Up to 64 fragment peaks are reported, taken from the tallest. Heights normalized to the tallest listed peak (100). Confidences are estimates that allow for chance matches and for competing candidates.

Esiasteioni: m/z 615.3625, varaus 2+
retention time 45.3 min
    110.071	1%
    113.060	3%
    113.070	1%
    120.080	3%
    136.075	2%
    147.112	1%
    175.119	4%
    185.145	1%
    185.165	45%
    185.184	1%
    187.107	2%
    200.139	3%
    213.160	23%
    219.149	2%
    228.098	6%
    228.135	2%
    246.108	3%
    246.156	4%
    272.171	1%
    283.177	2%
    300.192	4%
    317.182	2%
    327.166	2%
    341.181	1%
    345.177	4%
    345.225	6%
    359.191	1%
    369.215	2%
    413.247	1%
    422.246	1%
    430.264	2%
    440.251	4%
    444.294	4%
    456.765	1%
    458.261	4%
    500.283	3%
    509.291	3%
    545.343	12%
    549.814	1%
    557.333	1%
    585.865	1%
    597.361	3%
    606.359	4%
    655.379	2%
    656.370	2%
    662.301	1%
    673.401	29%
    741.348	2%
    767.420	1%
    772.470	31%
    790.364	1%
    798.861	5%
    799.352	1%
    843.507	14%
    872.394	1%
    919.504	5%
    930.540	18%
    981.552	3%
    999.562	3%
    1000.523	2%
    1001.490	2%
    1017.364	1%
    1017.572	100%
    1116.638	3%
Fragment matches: 1017.57 y10; 185.17 a2; 772.47 y7; 673.40 y6; 213.16 b2; 930.54 y9; 843.51 y8; 545.34 y5; 345.23 y3; 228.10 SSA-H2O internal; 444.29 y4; 175.12 y1; 345.18 VSSA internal; 246.16 y2; 300.19 b3; 458.26 b5; 606.36 p-H2O++; 440.25 b5-H2O; 1116.64 y11; 200.14 VQ-CO internal; 509.29 y10++; 246.11 SSA internal; 500.28 y10-H2O++; 999.56 y10-H2O; 369.22 b4-H2O; 228.14 VQ internal; 430.26 a5; 656.37 y6-NH3; 187.11 VS internal; 549.81 y11-H2O++; 456.77 y9-H2O++; 557.33 b6
Best candidate: LVSSAVQTVVAR
Posterior probability: 0.99
Precursor error: -2.8 ppm; Explained intensity: 85%; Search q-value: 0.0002

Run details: The study's record names Yarrowia lipolytica and Rhodotorula toruloides. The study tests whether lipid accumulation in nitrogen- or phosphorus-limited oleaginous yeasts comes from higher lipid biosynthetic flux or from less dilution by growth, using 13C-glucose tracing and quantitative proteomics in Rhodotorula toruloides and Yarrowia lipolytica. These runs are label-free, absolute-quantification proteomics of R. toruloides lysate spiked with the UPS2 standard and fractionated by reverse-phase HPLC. Sample details: strain: IFO0880; material: cells; method: label-free data-dependent acquisition, Orbitrap Fusion Lumos. The protease here was trypsin. Fragmented using HCD.